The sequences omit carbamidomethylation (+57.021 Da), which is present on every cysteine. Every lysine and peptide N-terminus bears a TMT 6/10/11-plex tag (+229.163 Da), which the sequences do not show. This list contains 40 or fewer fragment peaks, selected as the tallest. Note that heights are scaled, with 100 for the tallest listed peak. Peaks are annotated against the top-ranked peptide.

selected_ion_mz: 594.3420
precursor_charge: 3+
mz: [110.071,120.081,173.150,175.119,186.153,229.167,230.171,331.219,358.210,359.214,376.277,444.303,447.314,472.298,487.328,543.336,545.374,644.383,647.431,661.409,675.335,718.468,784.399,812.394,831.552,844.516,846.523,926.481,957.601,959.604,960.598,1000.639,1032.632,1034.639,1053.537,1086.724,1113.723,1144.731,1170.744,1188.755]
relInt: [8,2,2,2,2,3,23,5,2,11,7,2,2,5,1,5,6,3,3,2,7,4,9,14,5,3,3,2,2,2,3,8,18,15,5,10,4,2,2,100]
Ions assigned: 110.071 = imm(H), 230.171 = tag ion, 376.277 = y1, 447.314 = y2, 675.335 = b4, 784.399 = a5, 812.394 = b5, 1053.537 = b7
Possible sequences: {"LCGDHLQAIPAK": "probable"}
Mods: only the fixed ones; Monoisotopic mass: 1780.0071 Da; Matched intensity: 24%; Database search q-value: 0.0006; Precursor neutral mass: 1780.004 Da; Residues the ladder does not order: L1-D4, L6-Q7, A8-P10

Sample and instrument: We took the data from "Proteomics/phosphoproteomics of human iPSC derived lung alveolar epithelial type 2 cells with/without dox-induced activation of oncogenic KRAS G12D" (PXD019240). The sample analysed here came from Homo sapiens. Sample details: strain: iPSC line with NKX2-1 GFP and SFTPC tdTomato reporters; material: iPSC-derived alveolar epithelial type 2 cells; genotype: doxycycline-inducible KRAS G12D in AAVS1; extract: whole proteome; tmt mix: doxycycline vs vehicle. Cleavage enzyme: trypsin. Instrument of acquisition: Q Exactive HF-X. Fragments with a clear isotope pattern were recalculated as singly charged ions.